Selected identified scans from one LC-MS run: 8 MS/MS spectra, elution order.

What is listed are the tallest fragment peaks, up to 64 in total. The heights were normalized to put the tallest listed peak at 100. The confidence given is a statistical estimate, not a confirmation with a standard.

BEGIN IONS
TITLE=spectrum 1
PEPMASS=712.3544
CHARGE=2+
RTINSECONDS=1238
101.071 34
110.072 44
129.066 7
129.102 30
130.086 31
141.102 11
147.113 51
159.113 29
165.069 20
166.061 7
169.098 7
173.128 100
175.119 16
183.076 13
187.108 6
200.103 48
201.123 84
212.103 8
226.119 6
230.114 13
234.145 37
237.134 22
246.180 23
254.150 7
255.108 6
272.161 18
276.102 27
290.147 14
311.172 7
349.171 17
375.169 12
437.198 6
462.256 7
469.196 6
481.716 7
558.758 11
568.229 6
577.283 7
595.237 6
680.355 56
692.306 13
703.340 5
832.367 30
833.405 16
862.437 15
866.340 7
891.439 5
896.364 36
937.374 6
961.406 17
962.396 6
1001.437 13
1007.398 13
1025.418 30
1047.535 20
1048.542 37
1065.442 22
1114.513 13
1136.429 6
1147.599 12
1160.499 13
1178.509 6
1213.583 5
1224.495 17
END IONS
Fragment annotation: 147.113 is y1 +K; 246.180 is y2 +V; 866.340 is b7; 937.374 is b8 +A; 469.196 is b8(2+); 1065.442 is b9 +Q; 1178.509 is b10 +L; 129.102 is y1-18; 130.086 is y1-17; 255.108 is b2-17; 1001.437 is b9-64; 1160.499 is b10-18; 680.355 is precursor-64(2+); 703.340 is precursor-18(2+); 101.071 is Imm-Q
Best match: DRFENM[+15.9949]GAQLVK (90%)
Elemental formula: C60H98N18O20S | Theoretical neutral mass: 1422.6925 Da | Share of listed intensity explained: 25% | Order not fixed by the main ion series: D1-G7
Apparently also in the isolation window: SLAQEGM[+15.9949]DDLDSK [z=2] - 201.123 is b2; 234.145 is y2; 272.161 is b3; 349.171 is y3; 462.256 is y4; 577.283 is y5; 692.306 is y6; 896.364 is y8; 1224.495 is y11

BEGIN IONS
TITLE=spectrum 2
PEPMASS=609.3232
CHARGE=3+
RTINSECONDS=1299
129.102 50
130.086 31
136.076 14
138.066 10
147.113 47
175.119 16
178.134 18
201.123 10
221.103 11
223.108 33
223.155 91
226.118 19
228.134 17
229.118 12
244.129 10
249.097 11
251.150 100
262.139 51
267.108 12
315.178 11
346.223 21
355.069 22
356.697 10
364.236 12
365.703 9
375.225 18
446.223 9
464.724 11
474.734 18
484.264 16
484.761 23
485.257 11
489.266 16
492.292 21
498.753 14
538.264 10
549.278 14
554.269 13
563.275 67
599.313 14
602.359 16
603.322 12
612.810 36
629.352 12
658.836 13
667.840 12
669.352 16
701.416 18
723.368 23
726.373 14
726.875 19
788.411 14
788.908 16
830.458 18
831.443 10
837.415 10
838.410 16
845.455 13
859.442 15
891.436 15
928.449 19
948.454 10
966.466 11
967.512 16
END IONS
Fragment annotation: 147.113 is y1 +K; 262.139 is y2 +D; 375.225 is y3 +L; 489.266 is y4 +N; 701.416 is y6 +VL; 830.458 is y7 +E; 967.512 is y8 +H; 484.264 is y8(2+); 599.313 is y10(2+) +TE; 667.840 is y11(2+) +H; 788.411 is y13(2+) +LQ; 251.150 is b2 +HL; 364.236 is b3 +L; 492.292 is b4 +Q; 629.352 is b5 +H; 315.178 is b5(2+); 365.703 is b6(2+) +T; 859.442 is b7 +E; 498.753 is b8(2+) +H; 563.275 is b9(2+) +E; 612.810 is b10(2+) +V; 669.352 is b11(2+) +L; 726.373 is b12(2+) +N; 129.102 is y1-18; 130.086 is y1-17; 244.129 is y2-18; 658.836 is y11-18(2+); 346.223 is b3-18; 356.697 is b6-18(2+); 554.269 is b9-18(2+); 223.155 is a2; 831.443 is a7; 603.322 is precursor-18(3+); 201.123 is int EV-28; 228.134 is int LN; 229.118 is int EV; 249.097 is int EH-18; 267.108 is int EH; 726.875 is b12(2+) isotope; 788.908 is y13(2+) isotope
Best match: HLLQHTEHEVLNLDK (99%)
Elemental formula: C80H128N24O25 | Theoretical neutral mass: 1824.9482 Da | Share of listed intensity explained: 71% | Order not fixed by the main ion series: H1-L2

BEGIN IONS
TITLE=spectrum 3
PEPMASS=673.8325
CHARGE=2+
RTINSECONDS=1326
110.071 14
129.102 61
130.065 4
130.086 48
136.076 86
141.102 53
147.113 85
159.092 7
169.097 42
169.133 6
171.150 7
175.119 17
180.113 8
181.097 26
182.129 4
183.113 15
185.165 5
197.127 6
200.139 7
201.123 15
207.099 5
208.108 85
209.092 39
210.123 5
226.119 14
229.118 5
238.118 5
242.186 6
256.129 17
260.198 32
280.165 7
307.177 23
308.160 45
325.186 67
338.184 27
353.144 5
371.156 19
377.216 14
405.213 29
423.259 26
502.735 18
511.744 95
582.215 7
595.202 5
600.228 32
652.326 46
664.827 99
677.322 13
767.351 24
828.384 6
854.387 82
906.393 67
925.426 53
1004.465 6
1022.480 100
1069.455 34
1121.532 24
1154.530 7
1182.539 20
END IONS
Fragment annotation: 147.113 is y1 +K; 260.198 is y2 +L; 423.259 is y3 +Y; 652.326 is y6 +GGD; 767.351 is y7 +D; 854.387 is y8 +S; 925.426 is y9 +A; 1022.480 is y10 +P; 511.744 is y10(2+); 1121.532 is y11 +V; 226.119 is b2 +QP; 325.186 is b3 +V; 129.102 is y1-18; 130.086 is y1-17; 242.186 is y2-18; 1004.465 is y10-18; 502.735 is y10-18(2+); 208.108 is b2-18; 209.092 is b2-17; 307.177 is b3-18; 308.160 is b3-17; 405.213 is b4-17; 677.322 is b7-18; 906.393 is b10-18; 1069.455 is b11-18; 1182.539 is b12-18; 664.827 is precursor-18(2+); 141.102 is int PA-28; 169.097 is int PA; 169.133 is int PV-28; 197.127 is int PV; 238.118 is int PAS-18; 256.129 is int PAS; 371.156 is int PASD; 136.076 is Imm-Y
Best match: QPVPASDGGDYLK (99%)
Elemental formula: C59H91N15O21 | Theoretical neutral mass: 1345.6514 Da | Share of listed intensity explained: 85% | Order not fixed by the main ion series: Q1-P2, G8-D10

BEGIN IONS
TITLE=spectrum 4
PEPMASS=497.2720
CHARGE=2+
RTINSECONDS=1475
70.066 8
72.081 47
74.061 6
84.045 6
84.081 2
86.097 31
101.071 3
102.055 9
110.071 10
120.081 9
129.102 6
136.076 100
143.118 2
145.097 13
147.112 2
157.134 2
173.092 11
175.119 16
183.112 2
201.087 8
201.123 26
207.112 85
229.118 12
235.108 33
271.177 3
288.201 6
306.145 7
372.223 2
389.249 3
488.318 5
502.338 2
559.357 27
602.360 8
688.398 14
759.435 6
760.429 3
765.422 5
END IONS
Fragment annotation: 175.119 is y1 +R; 288.201 is y2 +L; 389.249 is y3 +T; 502.338 is y4 +L; 559.357 is y5 +G; 688.398 is y6 +E; 759.435 is y7 +A; 235.108 is b2 +AY; 306.145 is b3 +A; 271.177 is y2-17; 372.223 is y3-17; 207.112 is a2; 173.092 is int AE-28; 201.087 is int AE; 74.061 is Imm-T; 84.045 is Imm-E-18; 86.097 is Imm-L/I; 102.055 is Imm-E; 136.076 is Imm-Y
Best match: AYAEGLTLR (99%)
Elemental formula: C44H72N12O14 | Theoretical neutral mass: 992.5291 Da | Share of listed intensity explained: 70% | Order not fixed by the main ion series: A1-Y2

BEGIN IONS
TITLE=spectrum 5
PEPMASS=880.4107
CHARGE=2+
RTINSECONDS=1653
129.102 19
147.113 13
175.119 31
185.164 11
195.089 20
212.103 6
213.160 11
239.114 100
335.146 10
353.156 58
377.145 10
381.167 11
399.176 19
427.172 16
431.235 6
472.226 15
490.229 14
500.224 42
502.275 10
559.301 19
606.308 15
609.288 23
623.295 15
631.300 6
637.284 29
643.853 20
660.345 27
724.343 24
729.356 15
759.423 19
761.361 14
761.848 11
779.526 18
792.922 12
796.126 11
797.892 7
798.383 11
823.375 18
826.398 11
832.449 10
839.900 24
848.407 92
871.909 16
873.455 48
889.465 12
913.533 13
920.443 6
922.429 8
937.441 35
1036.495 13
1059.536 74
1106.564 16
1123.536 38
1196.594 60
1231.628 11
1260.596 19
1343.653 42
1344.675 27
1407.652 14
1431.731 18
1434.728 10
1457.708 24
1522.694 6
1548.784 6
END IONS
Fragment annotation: 175.119 is y1 +R; 623.295 is y5; 724.343 is y6 +T; 1123.536 is y9 +WNV; 1260.596 is y10 +H; 1407.652 is y11 +F; 761.361 is y12(2+) +N; 239.114 is b2 +TH; 353.156 is b3 +N; 500.224 is b4 +F; 637.284 is b5 +H; 502.275 is y4-64; 559.301 is y5-64; 660.345 is y6-64; 873.455 is y8-64; 1059.536 is y9-64; 1196.594 is y10-64; 1457.708 is y12-64; 729.356 is y12-64(2+); 335.146 is b3-18; 472.226 is a4; 609.288 is a5; 848.407 is precursor-64(2+); 399.176 is int HNF
Best match: THNFHWNVTGPM[+15.9949]FR (99%)
Elemental formula: C80H110N24O20S | Theoretical neutral mass: 1758.8049 Da | Share of listed intensity explained: 59% | Order not fixed by the main ion series: T1-H2, W6-V8, G10-F13

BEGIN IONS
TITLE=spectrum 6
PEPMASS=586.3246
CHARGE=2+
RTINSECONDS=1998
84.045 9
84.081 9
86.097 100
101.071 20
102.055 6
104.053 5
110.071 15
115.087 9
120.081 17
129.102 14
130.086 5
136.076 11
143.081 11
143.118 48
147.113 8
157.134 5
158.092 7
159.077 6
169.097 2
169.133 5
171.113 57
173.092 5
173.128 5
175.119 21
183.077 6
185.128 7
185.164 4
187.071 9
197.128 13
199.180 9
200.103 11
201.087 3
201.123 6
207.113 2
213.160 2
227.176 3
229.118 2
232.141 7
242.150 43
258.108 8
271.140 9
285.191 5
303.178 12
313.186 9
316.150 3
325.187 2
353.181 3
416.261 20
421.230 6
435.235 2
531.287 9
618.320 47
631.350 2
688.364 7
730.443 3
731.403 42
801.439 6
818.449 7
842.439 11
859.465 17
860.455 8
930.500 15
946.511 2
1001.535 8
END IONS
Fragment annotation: 175.119 is y1 +R; 232.141 is y2 +G; 303.178 is y3 +A; 416.261 is y4 +I; 531.287 is y5 +D; 618.320 is y6 +S; 731.403 is y7 +L; 859.465 is y8 +Q; 930.500 is y9 +A; 1001.535 is y10 +A; 171.113 is b2 +GL; 242.150 is b3 +A; 313.186 is b4 +A; 158.092 is y1-17; 842.439 is y8-17; 421.230 is y8-18(2+); 143.118 is a2; 285.191 is a4; 115.087 is int AA-28; 143.081 is int AA; 157.134 is int LA-28; 173.128 is int LS-28; 185.128 is int LA; 200.103 is int AQ; 201.123 is int LS; 229.118 is int DI; 271.140 is int AAQ; 316.150 is int LSD; 84.045 is Imm-Q-17; 86.097 is Imm-L/I; 101.071 is Imm-Q
Best match: GLAAQLSDIAGR (99%)
Elemental formula: C49H86N16O17 | Theoretical neutral mass: 1170.6357 Da | Share of listed intensity explained: 73% | Order not fixed by the main ion series: G1-L2

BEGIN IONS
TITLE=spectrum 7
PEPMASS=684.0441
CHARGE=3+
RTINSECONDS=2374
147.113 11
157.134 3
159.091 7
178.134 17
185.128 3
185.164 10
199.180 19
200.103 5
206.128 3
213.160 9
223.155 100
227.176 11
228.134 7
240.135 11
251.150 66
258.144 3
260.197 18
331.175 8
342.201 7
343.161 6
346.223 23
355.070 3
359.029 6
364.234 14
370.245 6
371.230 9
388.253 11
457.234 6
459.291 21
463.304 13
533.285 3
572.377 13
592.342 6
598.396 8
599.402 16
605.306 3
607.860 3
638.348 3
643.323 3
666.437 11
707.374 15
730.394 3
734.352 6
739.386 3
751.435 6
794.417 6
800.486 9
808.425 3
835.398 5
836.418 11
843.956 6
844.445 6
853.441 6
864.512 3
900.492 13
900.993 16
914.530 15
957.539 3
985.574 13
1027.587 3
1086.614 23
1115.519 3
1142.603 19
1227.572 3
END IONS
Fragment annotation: 147.113 is y1 +K; 260.197 is y2 +I; 388.253 is y3 +Q; 459.291 is y4 +A; 572.377 is y5 +L; 800.486 is y7 +DL; 914.530 is y8 +N; 985.574 is y9 +A; 1086.614 is y10 +T; 607.860 is y11(2+) +K; 794.417 is y14(2+) +EDE; 843.956 is y15(2+) +V; 900.492 is y16(2+) +L; 251.150 is b2 +HI; 364.234 is b3 +L; 463.304 is b4 +V; 592.342 is b5 +E; 707.374 is b6 +D; 836.418 is b7 +E; 533.285 is b9(2+) +KT; 370.245 is y3-18; 371.230 is y3-17; 346.223 is b3-18; 223.155 is a2; 808.425 is a7; 157.134 is int LA-28; 185.128 is int LA; 185.164 is int LV-28; 199.180 is int IL-28; 200.103 is int AQ; 213.160 is int LV; 227.176 is int IL; 240.135 is int EK-18; 258.144 is int EK; 342.201 is int LVE; 343.161 is int NDL; 900.993 is y16(2+) isotope
Best match: HILVEDEKTANDLLAQIK (99%)
Elemental formula: C90H152N24O30 | Theoretical neutral mass: 2049.1106 Da | Share of listed intensity explained: 76% | Order not fixed by the main ion series: H1-I2, D12-L13

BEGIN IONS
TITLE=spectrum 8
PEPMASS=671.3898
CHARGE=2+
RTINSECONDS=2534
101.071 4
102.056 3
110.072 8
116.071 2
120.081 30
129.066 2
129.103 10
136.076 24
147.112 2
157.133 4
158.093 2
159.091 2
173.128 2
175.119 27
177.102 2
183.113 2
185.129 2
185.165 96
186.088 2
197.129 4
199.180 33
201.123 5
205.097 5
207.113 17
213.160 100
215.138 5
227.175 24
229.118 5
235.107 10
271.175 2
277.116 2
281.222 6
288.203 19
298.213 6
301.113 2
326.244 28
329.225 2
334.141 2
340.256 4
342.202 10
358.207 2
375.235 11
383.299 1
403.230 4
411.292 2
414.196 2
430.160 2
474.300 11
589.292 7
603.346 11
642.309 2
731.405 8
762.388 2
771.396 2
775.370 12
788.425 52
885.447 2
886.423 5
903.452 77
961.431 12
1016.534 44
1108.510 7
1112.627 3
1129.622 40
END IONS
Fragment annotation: 175.119 is y1 +R; 288.203 is y2 +L; 375.235 is y3 +S; 474.300 is y4 +V; 603.346 is y5 +E; 731.405 is y6 +Q; 788.425 is y7 +G; 903.452 is y8 +D; 1016.534 is y9 +L; 1129.622 is y10 +L; 213.160 is b2 +LV; 326.244 is b3 +L; 158.093 is y1-17; 271.175 is y2-17; 358.207 is y3-17; 771.396 is y7-17; 885.447 is y8-18; 886.423 is y8-17; 185.165 is a2; 173.128 is int SL-28; 183.113 is int SL-18; 186.088 is int GQ; 199.180 is int LL-28; 201.123 is int SL; 227.175 is int LL; 229.118 is int LD; 301.113 is int DGQ; 342.202 is int LLD; 414.196 is int LDGQ; 430.160 is int DGQE; 101.071 is Imm-Q; 102.056 is Imm-E
Best match: LVLLDGQEVSLR (99%)
Elemental formula: C59H104N16O19 | Theoretical neutral mass: 1340.7664 Da | Share of listed intensity explained: 76% | Order not fixed by the main ion series: L1-V2

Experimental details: Proteolysis was carried out with trypsin. Source instrument: Q Exactive.